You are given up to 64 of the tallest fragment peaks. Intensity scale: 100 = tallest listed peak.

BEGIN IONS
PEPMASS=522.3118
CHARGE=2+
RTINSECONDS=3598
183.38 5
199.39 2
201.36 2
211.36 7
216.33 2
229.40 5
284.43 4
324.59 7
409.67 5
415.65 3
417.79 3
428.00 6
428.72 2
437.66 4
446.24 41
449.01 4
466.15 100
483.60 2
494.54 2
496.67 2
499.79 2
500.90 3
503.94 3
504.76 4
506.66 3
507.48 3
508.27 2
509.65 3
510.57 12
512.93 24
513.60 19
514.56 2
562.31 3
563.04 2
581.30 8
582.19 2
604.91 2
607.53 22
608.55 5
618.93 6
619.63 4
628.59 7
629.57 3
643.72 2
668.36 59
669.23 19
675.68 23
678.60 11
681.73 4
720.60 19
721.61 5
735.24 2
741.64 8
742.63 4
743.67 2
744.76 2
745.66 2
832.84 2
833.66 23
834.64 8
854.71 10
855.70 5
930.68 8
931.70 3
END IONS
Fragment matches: 466.15 = y8++, 833.66 = y7, 607.53 = y5, 720.60 = y6, 513.60 = prec-H2O++, 834.64 = y7 isotope, 930.68 = y8, 211.36 = b2, 608.55 = y5 isotope, 721.61 = y6 isotope, 183.38 = a2, 931.70 = y8 isotope
ID: LPLISGFYK(+6)
Match probability: 75%
Could also be: another sequence or form (confidence 25%)
Precursor neutral mass: 1042.609 Da

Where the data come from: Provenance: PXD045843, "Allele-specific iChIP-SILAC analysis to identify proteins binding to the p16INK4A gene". Derived from Homo sapiens. Conditions of this sample: strain: HCT116; material: cells; treatment: anti-FLAG immunoprecipitation (iChIP of p16INK4A locus). Proteins were cut into peptides with trypsin. Setup: LTQ Orbitrap Velos, CID. The fragment scans are low resolution (about ±0.5 m/z).